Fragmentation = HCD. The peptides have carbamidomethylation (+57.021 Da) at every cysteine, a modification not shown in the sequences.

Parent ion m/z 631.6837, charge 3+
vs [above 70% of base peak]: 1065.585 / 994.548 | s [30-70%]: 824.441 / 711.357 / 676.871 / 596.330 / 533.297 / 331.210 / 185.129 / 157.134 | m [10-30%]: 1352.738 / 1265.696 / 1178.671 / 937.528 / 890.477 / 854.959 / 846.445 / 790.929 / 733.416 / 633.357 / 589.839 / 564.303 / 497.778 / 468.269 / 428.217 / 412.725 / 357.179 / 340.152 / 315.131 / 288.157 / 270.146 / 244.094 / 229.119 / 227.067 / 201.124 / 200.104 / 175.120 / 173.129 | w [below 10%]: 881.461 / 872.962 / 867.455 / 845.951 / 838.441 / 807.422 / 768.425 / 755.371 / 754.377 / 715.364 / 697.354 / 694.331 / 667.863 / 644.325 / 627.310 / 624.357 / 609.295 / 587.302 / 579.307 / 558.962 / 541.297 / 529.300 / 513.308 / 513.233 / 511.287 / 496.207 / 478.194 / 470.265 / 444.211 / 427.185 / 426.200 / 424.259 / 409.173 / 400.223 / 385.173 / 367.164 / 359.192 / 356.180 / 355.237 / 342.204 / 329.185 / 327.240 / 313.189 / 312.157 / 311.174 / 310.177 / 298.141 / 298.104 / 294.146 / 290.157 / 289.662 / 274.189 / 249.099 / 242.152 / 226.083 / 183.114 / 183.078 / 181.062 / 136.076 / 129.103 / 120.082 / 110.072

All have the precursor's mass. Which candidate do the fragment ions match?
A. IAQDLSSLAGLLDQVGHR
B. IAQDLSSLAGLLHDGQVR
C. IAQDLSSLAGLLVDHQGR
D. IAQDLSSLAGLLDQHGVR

It's D: IAQDLSSLAGLLDQHGVR.

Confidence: very strong, 99%
Peak assignments: y9+ 994.548, y10+ 1065.585, y7+ 824.441, y6+ 711.357, y5+ 596.330, a2+ 157.134, y13++ 676.871, b2+ 185.129, y10++ 533.297, y3+ 331.210, AQD internal 315.131, y12++ 633.357, LS internal 201.124, QD internal 244.094, y16-NH3++ 846.445, y9++ 497.778, y15++ 790.929, y17++ 890.477, y4+ 468.269, LSS-H2O internal 270.146, y8+ 937.528, y1+ 175.120, y13+ 1352.738, y14++ 733.416, AQ internal 200.104, QDL internal 357.179, y11+ 1178.671, b4+ 428.217, y12+ 1265.696, y11++ 589.839, y16++ 854.959, y7++ 412.725, DL internal 229.119, LSS internal 288.157, LS-CO internal 173.129, b3+ 313.189, LAG internal 242.152, a4+ 400.223, y16-H2O++ 845.951, y5-NH3+ 579.307, y13-H2O++ 667.863, LLDQ internal 470.265, LS-H2O internal 183.114, b5+ 541.297, b7-H2O+ 697.354, SSLA internal 359.192, immonium H 110.072, QDLS internal 444.211, y6-NH3+ 694.331, y5-NH3++ 290.157, b7+ 715.364, y2+ 274.189, a5+ 513.308, LLD internal 342.204, y6++ 356.180, LAGL internal 355.237, y7-NH3+ 807.422, SLAG internal 329.185